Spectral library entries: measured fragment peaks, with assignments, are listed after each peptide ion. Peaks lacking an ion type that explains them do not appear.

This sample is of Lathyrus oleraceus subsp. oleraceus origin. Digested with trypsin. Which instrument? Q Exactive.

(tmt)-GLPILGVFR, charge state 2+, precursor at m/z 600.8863
BEGIN PEAKS
120.081 : 0.886 [imm(F)]
175.119 : 0.571 [y1]
230.170 : 1.000 [intact tag]
259.197 : 0.102 [a1]
287.192 : 0.443 [b1]
305.161 : 0.196 [y2-NH3]
324.228 : 0.082 [LPI internal]
372.280 : 0.354 [a2]
381.249 : 0.083 [PILG internal]
400.276 : 0.559 [b2]
497.328 : 0.101 [b3]
582.417 : 0.128 [a4]
591.362 : 0.099 [y5]
610.412 : 0.453 [b4]
723.496 : 0.113 [b5]
780.517 : 0.405 [b6]
801.498 : 0.364 [y7]
1200.765 : 0.522 [prec]
END PEAKS
Confidence in the match: confident, 99%

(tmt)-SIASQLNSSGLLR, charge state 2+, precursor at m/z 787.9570
BEGIN PEAKS
112.087 : 0.053 [imm(R-NH3)]
158.092 : 0.111 [y1-NH3]
175.119 : 0.506 [y1]
216.097 : 0.069 [SQ internal]
230.170 : 0.665 [intact tag]
258.145 : 0.049 [SGL internal]
271.176 : 0.128 [y2-NH3]
317.202 : 0.644 [b1]
384.259 : 0.037 [y3-NH3]
402.291 : 0.260 [a2]
412.276 : 0.039 [b2-H2O]
430.286 : 0.411 [b2]
458.308 : 0.060 [y4]
473.329 : 0.052 [a3]
501.323 : 0.361 [b3]
545.339 : 0.078 [y5]
560.361 : 0.038 [a4]
570.344 : 0.062 [b4-H2O]
588.354 : 0.231 [b4]
632.373 : 0.092 [y6]
688.419 : 0.091 [a5]
698.400 : 0.111 [b5-H2O]
716.413 : 0.511 [b5]
729.391 : 0.050 [y7-NH3]
746.414 : 0.084 [y7]
801.499 : 0.043 [a6]
829.499 : 0.213 [b6]
859.497 : 0.115 [y8]
943.536 : 0.138 [b7]
987.555 : 0.119 [y9]
1030.573 : 0.138 [b8]
1074.590 : 0.245 [y10]
1145.625 : 0.382 [y11]
1156.615 : 0.086 [b10-H2O]
1174.628 : 0.150 [b10]
1258.712 : 0.180 [y12]
1287.708 : 0.063 [b11]
1574.906 : 1.000 [prec]
END PEAKS
Confidence in the match: confident, 99%

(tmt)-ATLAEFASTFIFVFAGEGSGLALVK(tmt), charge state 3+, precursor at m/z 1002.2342
BEGIN PEAKS
120.081 : 0.749 [imm(F)]
171.113 : 0.034 [GL internal]
219.113 : 0.059 [FA internal]
219.149 : 0.043 [FV-CO internal]
230.170 : 0.237 [intact tag]
233.165 : 0.048 [FI-CO internal]
247.145 : 0.042 [FV internal]
261.159 : 0.069 [FI internal]
276.134 : 0.040 [FAG internal]
376.276 : 0.602 [y1]
475.344 : 0.267 [y2]
515.338 : 0.105 [b3]
586.376 : 0.162 [b4]
588.428 : 0.191 [y3]
659.466 : 0.231 [y4]
715.418 : 0.838 [b5]
829.572 : 0.121 [y6]
862.486 : 0.566 [b6]
933.530 : 1.000 [b7]
1020.555 : 0.092 [b8]
1103.592 : 0.256 [b9-H2O]
1121.605 : 0.082 [b9]
1250.660 : 0.281 [b10-H2O]
END PEAKS
Confidence in the match: confident, 99%